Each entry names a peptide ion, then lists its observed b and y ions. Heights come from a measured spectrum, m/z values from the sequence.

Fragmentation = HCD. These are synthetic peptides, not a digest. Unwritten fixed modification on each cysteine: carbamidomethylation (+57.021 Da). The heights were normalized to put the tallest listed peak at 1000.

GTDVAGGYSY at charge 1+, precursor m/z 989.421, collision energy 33
    159.076(90) "b2"
    182.081(190) "y1"
    269.113(1000) "y2"
    274.103(960) "b3"
    373.172(440) "b4"
    432.177(140) "y3"
    444.209(300) "b5"
    489.198(100) "y4"
    546.219(90) "y5"
    558.252(190) "b7"
    617.257(140) "y6"
    721.315(110) "b8"

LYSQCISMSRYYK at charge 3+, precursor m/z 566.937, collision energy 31
    147.113(90) "y1"
    277.155(140) "b2"
    310.176(40) "y2"
    467.726(50) "y7^2"
    473.239(30) "y3"
    524.268(10) "y8^2"
    604.284(170) "y9^2"
    629.341(20) "y4"
    668.313(80) "y10^2"
    711.829(1000) "y11^2"
    716.373(70) "y5"
    793.361(420) "y12^2"
    847.413(80) "y6"
    934.445(320) "y7"
    1047.529(120) "y8"
    1207.560(140) "y9"

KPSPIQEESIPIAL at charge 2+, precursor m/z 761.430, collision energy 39
    132.102(660) "y1"
    203.139(620) "y2"
    226.155(410) "b2"
    313.187(180) "b3"
    316.223(100) "y3"
    413.276(790) "y4"
    455.237(100) "b8^2"
    523.324(260) "b5"
    651.382(230) "b6"
    780.425(210) "b7"
    909.468(260) "b8"
    996.500(990) "b9"
    1109.584(1000) "b10"
    1206.636(80) "b11"

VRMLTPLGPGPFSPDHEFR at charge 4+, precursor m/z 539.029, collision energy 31
    175.119(90) "y1"
    235.110(10) "y5^3"
    256.177(40) "b2"
    294.648(90) "y4^2"
    301.178(80) "b5^2"
    322.187(210) "y2"
    349.705(270) "b6^2"
    377.845(170) "y9^3"
    387.217(50) "b3"
    396.853(20) "y10^3"
    400.688(150) "y6^2"
    406.247(10) "b7^2"
    429.204(440) "y11^3"
    434.757(60) "b8^2"
    444.204(190) "y7^2"
    448.211(40) "y12^3"
    451.230(110) "y3"
    500.301(120) "b4"
    517.738(70) "y8^2"
    518.256(100) "y14^3"
    566.265(590) "y9^2"
    588.289(320) "y4"
    594.775(650) "y10^2"
    601.349(1000) "b5"
    643.302(480) "y11^2"
    671.812(570) "y12^2"
    703.316(60) "y5"
    728.354(50) "y13^2"
    776.881(50) "y14^2"
    800.369(640) "y6"
    811.486(280) "b7"
    868.507(480) "b8"
    887.401(410) "y7"
    1034.469(150) "y8"
    1131.522(70) "y9"
    1188.543(140) "y10"

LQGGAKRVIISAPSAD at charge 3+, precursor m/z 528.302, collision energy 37
    134.045(1000) "y1"
    205.082(470) "y2"
    242.150(480) "b2"
    292.114(40) "y3"
    299.171(70) "b3"
    356.217(10) "b7^2"
    389.167(140) "y4"
    405.751(40) "b8^2"
    462.293(120) "b9^2"
    518.835(100) "b10^2"
    555.325(10) "b6"
    562.351(120) "b11^2"
    597.870(360) "b12^2"
    646.396(80) "b13^2"
    689.912(80) "b14^2"
    711.426(30) "b7"
    810.494(30) "b8"
    923.578(80) "b9"
    1036.663(70) "b10"
    1123.695(40) "b11"
    1194.732(150) "b12"

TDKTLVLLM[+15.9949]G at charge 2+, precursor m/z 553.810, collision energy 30
    217.082(70) "b2"
    223.075(1000) "y2"
    336.159(310) "y3"
    345.177(70) "b3"
    386.234(70) "b7^2"
    442.776(40) "b8^2"
    446.225(80) "b4"
    449.243(110) "y4"
    516.294(20) "b9^2"
    548.311(50) "y5"
    559.309(130) "b5"
    658.377(330) "b6"
    771.461(500) "b7"
    884.545(270) "b8"
    890.538(40) "y8"

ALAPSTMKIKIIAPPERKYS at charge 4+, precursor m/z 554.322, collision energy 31
    106.050(167) "y1"
    185.128(1000) "b2"
    199.108(26) "y3^2"
    256.166(179) "b3"
    269.113(115) "y2"
    277.158(38) "y4^2"
    390.206(26) "y6^2"
    397.208(90) "y3"
    434.591(26) "y11^3"
    438.732(833) "y7^2"
    472.285(26) "y12^3"
    474.251(179) "y8^2"
    521.310(38) "b10^2"
    530.793(77) "y9^2"
    541.298(26) "b6"
    577.852(128) "b11^2"
    587.335(77) "y10^2"
    592.346(77) "y15^3"
    621.357(244) "y16^3"
    651.382(38) "y11^2"
    653.708(872) "y17^3"
    677.387(513) "y18^3"
    771.972(38) "y13^2"
    779.405(218) "y6"
    837.492(38) "y14^2"
    876.457(539) "y7"
    888.016(38) "y15^2"
    931.532(90) "y16^2"
    947.495(192) "y8"
    1060.579(77) "y9"
    1154.697(38) "b11"
    1173.663(26) "y10"